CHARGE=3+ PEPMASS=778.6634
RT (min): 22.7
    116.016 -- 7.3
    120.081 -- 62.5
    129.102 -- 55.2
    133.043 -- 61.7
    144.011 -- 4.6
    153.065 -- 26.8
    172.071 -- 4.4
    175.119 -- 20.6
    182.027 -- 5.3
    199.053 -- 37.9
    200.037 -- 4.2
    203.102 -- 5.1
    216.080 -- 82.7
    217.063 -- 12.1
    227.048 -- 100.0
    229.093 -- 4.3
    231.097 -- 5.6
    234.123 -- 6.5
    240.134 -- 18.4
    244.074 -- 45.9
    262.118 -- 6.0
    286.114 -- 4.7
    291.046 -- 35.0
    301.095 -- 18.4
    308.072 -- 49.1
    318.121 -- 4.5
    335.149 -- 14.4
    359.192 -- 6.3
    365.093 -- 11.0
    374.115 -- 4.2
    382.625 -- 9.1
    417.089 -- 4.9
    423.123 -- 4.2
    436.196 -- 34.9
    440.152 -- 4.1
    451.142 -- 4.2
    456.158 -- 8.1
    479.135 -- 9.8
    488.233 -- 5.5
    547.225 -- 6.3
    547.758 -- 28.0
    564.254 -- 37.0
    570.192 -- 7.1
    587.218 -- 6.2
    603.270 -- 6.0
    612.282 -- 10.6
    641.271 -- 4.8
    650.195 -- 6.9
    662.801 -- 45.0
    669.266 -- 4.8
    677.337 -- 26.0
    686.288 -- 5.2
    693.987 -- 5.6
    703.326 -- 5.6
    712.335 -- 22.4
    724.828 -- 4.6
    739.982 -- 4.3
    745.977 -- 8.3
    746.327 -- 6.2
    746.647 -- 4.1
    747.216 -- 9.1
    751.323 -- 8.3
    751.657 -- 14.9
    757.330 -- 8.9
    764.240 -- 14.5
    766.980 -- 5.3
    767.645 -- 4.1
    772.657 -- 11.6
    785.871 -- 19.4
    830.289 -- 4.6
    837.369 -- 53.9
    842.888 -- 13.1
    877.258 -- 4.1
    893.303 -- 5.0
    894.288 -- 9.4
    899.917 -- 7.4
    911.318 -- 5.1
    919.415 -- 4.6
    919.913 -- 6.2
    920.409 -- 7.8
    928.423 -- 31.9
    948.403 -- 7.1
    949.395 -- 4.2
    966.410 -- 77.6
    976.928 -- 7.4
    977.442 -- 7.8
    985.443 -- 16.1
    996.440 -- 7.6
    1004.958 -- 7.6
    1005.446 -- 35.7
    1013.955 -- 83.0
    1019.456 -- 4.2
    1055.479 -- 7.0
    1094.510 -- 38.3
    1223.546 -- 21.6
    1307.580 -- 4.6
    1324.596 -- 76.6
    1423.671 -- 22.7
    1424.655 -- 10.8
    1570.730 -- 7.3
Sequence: C(cam)M(ox)GNGNNFVTEKEC(cam)LQTC(cam)R
Match probability: 99%
Mods: carbamidomethylation on C1, oxidation on M2, carbamidomethylation on C14 and carbamidomethylation on C18
Calculated mass: 2332.9657 Da
Precursor error: +1.1 ppm
Matched intensity: 68%
Protein match: Protein AMBP (AMBP, P02760)
Position in protein: 264-282
Organism: Homo sapiens
Observed mass: 2332.968 Da
Order not shown by the fragments: C1-M2
Interpreted peaks:
120.081 → F immonium
133.043 → a1
172.071 → internal GN
175.119 → y1
203.102 → internal TE-CO
229.093 → internal NN
231.097 → internal TE
234.123 → internal NF-CO
244.074 → b2-CH4SO
262.118 → internal NF
286.114 → internal NGN
301.095 → b3-CH4SO
308.072 → b2
318.121 → y2-NH3
335.149 → y2
359.192 → internal TEK
365.093 → b3
436.196 → y3
451.142 → a4
479.135 → b4
488.233 → internal TEKE
547.225 → y4-NH3
547.758 → y8^2
564.254 → y4
603.270 → y9-H2O^2
612.282 → y9^2
650.195 → b6
662.801 → y10^2
677.337 → y5
703.326 → y11-H2O^2
712.335 → y11^2
747.216 → b7-NH3
757.330 → parent-CH4SO^3
764.240 → b7
772.657 → parent-H2O^3
785.871 → y12^2
837.369 → y6
842.888 → y13^2
893.303 → b8-H2O
894.288 → b8-NH3
899.917 → y14^2
911.318 → b8
919.415 → y15-H2O^2
919.913 → y15-NH3^2
920.409 → y15-NH3^2 13C
928.423 → y15^2
948.403 → y7-H2O
966.410 → y7
976.928 → y16-NH3^2
985.443 → y16^2
1004.958 → y17-H2O^2
1005.446 → y17-NH3^2
1013.955 → y17^2
1094.510 → y8
1223.546 → y9
1307.580 → y10-NH3
1324.596 → y10
1423.671 → y11
1570.730 → y12

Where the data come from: Sample species: Homo sapiens. The sample: material: urine; clinical group: healthy; extract: protein fraction (ultrafiltration retentate, digested); fraction: fraction 6; method: LC-MS/MS, Q Exactive. Ions fragmented via HCD.